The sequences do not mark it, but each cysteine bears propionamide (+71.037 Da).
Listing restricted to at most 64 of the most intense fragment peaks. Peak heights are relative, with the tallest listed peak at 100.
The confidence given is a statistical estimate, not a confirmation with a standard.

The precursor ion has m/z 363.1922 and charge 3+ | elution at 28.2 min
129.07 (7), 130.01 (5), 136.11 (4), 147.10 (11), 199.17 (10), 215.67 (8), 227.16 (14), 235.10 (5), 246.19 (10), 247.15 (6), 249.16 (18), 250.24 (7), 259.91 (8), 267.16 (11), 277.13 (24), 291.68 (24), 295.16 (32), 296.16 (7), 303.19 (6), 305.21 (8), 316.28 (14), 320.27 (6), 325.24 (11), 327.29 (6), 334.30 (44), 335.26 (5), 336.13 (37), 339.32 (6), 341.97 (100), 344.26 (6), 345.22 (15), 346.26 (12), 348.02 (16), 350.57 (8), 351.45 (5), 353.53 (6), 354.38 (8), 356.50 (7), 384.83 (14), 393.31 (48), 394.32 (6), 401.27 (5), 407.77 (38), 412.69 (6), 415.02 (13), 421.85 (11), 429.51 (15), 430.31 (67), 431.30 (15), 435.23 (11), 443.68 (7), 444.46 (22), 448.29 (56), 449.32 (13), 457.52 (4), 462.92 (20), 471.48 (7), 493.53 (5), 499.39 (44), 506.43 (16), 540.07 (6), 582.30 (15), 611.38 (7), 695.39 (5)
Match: YRDM[Oxidation]LFVK, 0.99
Mods: oxidation on M4; Elemental formula: C50H78N12O13S; Monoisotopic mass: 1086.5532 Da; Explained intensity: 19%; Precursor neutral mass: 1086.555 Da; Residues whose order the peaks leave open: Y1-R2
Ion assignments: 393.31 y3, 291.68 b4²⁺, 506.43 y4, 582.30 b4, 384.83 y6²⁺, 421.85 b6²⁺, 147.10 y1, 435.23 b3, 246.19 y2, 471.48 b7²⁺, 394.32 y3 iso1, 327.29 y5²⁺, 320.27 b2, 695.39 b5

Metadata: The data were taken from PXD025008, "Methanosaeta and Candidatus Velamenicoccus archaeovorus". Metaproteomics of a methanogenic limonene-degrading enrichment culture containing Methanosaeta and the Omnitrophica (OP3) epibiont Candidatus Velamenicoccus archaeovorus, to study its predatory metabolism. Two replicate cultures were split by differential centrifugation into three cell fractions (10kS cells, 100S aggregates, 100S cells), each separated by SDS-PAGE into 10 gel slices. Sample conditions: run type: fraction series; organism: Methanosaeta and Candidatus Velamenicoccus archaeovorus (enrichment culture); material: cells; medium: methanogenic medium with limonene as carbon source; extract: 10 000 S pellet (10kS cells); fraction: gel slice 04. Protein cleavage by trypsin. Fragmentation: CID; instrument: LTQ Orbitrap Velos. Fragments were measured at unit resolution, so match them within 0.5 m/z.